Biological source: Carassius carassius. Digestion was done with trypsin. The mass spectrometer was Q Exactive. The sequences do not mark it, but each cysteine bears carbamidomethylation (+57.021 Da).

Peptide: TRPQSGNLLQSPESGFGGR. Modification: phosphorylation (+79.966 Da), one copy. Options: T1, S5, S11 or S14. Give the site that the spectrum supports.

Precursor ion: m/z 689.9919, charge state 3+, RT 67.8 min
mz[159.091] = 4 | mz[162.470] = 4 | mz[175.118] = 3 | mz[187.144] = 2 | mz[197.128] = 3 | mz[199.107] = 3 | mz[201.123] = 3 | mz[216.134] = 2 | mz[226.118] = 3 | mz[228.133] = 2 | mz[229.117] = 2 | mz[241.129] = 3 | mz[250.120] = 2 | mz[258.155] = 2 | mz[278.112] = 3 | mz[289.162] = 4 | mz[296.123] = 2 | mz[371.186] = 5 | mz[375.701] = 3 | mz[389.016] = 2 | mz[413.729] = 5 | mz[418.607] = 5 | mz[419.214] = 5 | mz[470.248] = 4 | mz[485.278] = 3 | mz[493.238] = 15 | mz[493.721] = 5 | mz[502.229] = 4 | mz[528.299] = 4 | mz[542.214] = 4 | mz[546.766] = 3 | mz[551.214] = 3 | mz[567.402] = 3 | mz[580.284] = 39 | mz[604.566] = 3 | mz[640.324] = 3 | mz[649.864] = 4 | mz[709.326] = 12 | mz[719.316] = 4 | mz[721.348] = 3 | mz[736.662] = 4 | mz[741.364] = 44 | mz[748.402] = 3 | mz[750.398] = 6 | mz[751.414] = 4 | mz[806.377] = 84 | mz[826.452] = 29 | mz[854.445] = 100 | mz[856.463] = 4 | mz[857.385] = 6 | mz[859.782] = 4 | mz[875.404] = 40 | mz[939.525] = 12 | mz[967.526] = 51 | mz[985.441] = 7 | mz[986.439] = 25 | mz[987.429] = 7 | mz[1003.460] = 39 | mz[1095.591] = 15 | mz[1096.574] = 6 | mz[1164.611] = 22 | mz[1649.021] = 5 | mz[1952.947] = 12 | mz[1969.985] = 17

TRPQSGNLLQS[Phospho]PESGFGGR, modified at S11. There is a fit between y6 at 580.284, y7 at 709.326 and y8 at 806.377 and S11, and none between y6 at 580.284, y7 at 709.326 and y8 at 806.377 and S14. b7 at 741.364, b8 at 854.445 and b9 at 967.526: consistent with S11, not with S5. Judged by b7 at 741.364, b8 at 854.445 and b9 at 967.526, the fit is to S11 and not to T1.

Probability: 99%
What each peak is: y1 = 175.118 | internal-PQ = 226.118 | internal-NL = 228.133 | b2-NH3 = 241.129 | b2 = 258.155 | y3 = 289.162 | b7++ = 371.186 | b8-NH3++ = 419.214 | y10-H3PO4++ = 502.229 | y10-H2O++ = 542.214 | y10++ = 551.214 | y6 = 580.284 | y7 = 709.326 | b7 = 741.364 | y8 = 806.377 | a8 = 826.452 | b8 = 854.445 | y16++ = 857.385 | y9-H3PO4 = 875.404 | b9 = 967.526 | y10-H3PO4 = 1003.460 | b10 = 1095.591 | b11-H3PO4 = 1164.611